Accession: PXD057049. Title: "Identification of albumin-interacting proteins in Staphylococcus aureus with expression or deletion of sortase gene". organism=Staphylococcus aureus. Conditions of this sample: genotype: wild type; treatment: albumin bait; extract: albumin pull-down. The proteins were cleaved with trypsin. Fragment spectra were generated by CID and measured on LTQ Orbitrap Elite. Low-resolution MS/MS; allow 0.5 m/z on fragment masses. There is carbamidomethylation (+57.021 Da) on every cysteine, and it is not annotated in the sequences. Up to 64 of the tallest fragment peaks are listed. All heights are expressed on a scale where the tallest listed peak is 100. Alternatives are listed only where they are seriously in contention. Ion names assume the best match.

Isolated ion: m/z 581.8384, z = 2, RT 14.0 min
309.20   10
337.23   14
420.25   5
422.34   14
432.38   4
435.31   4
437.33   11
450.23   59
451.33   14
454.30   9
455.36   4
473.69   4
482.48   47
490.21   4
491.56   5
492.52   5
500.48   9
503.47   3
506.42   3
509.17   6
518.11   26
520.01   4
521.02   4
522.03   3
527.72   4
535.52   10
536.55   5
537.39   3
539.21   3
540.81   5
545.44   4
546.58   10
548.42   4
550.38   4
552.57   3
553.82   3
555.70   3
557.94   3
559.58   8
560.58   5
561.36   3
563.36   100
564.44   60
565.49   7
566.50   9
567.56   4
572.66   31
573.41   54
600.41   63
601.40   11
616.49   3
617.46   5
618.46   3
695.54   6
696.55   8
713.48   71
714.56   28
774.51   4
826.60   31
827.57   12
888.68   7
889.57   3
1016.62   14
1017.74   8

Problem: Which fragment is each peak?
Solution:
503.47: y4
600.41: y5
713.48: y6
826.60: y7
482.48: y8(2+)
518.11: y9(2+)
546.58: y10(2+)
337.23: b4
450.23: b5
563.36: b6
774.51: b8
1016.62: b10
696.55: y6-17
432.38: b5-18
545.44: b6-18
309.20: a4
422.34: a5
572.66: parent-18(2+)
451.33: b5 iso1
601.40: y5 iso1
714.56: y6 iso1
827.57: y7 iso1
1017.74: b10 iso1

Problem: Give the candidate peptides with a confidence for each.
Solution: AGAHIIPNNKK (prob. 99%)

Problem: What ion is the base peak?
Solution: At m/z 563.36: b6, corresponding to the first 6 residues (AGAHII), charge 1+.